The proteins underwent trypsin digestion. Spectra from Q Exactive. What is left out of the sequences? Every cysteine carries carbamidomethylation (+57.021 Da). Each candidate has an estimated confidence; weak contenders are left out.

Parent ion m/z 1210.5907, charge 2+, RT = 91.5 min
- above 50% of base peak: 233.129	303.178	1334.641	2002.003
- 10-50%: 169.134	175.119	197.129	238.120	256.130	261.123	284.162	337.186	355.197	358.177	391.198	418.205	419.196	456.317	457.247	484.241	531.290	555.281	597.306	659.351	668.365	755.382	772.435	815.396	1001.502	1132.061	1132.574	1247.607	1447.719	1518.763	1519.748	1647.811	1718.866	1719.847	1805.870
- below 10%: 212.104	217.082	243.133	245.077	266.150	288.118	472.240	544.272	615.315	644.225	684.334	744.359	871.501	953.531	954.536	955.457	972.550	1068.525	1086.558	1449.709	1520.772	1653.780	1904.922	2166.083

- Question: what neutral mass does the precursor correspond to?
  The calculation (m/z − 1.00728) × 2 returns 2419.167 Da.

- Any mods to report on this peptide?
  Negative.

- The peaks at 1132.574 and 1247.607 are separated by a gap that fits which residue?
  The gap amounts to 115.033; the matching residue is aspartate (D) at residue mass 115.027.

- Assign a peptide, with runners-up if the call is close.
  GTPYPVSAEAISDCTVLQIDGAR
Estimated confidence: 0.99

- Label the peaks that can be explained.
  169.134 is int PV-28, 175.119 is y1, 197.129 is int PV, 233.129 is int PY-28, 238.120 is b3-18, 256.130 is b3, 261.123 is int PY, 266.150 is int PVS-18, 284.162 is int PVS, 288.118 is int SAE, 303.178 is y3, 355.197 is int PVSA, 358.177 is int PYP, 391.198 is a4, 418.205 is y4, 419.196 is b4, 457.247 is int PYPV, 484.241 is int PVSAE, 531.290 is y5, 555.281 is int PVSAEA, 597.306 is b6-18, 615.315 is b6, 659.351 is y6, 684.334 is b7-18, 755.382 is b8-18, 772.435 is y7, 815.396 is y15-18^2, 871.501 is y8, 954.536 is y9-18, 955.457 is b10-18, 972.550 is y9, 1001.502 is y19^2, 1086.558 is b11, 1132.574 is y10, 1247.607 is y11, 1334.641 is y12, 1447.719 is y13, 1518.763 is y14, 1647.811 is y15, 1805.870 is y17, 2002.003 is y19